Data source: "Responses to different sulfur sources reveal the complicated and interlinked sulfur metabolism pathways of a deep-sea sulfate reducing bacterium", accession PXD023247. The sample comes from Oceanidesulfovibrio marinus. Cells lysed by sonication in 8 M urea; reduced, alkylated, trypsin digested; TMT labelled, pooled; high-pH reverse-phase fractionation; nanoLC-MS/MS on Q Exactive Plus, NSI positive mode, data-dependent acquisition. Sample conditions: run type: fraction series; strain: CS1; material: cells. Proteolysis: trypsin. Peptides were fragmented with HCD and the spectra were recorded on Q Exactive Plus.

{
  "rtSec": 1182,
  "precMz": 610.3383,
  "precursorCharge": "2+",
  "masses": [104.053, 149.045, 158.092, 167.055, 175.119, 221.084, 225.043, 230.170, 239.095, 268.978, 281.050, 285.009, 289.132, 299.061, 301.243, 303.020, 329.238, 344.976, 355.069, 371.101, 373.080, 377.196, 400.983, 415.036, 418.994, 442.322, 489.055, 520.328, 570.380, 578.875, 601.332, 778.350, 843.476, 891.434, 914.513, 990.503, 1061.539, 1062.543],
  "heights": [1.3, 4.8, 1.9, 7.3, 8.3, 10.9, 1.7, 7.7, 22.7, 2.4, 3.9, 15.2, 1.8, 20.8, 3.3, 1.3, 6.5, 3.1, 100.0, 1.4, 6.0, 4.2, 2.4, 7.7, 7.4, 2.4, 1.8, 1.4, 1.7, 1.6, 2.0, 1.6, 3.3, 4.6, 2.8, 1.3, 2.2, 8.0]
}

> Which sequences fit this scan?
[TMT6plex]-VIQSGEAMR (0.99)

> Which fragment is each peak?
175.12 → y1
377.20 → y3
778.35 → y7
891.43 → y8
329.24 → b1
442.32 → b2
570.38 → b3
843.48 → b6
914.51 → b7
158.09 → y1-NH3
289.13 → y2-NH3
301.24 → a1
601.33 → prec-H2O²⁺
104.05 → Imm-M
230.17 → whole tag

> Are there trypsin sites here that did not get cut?
No missed sites.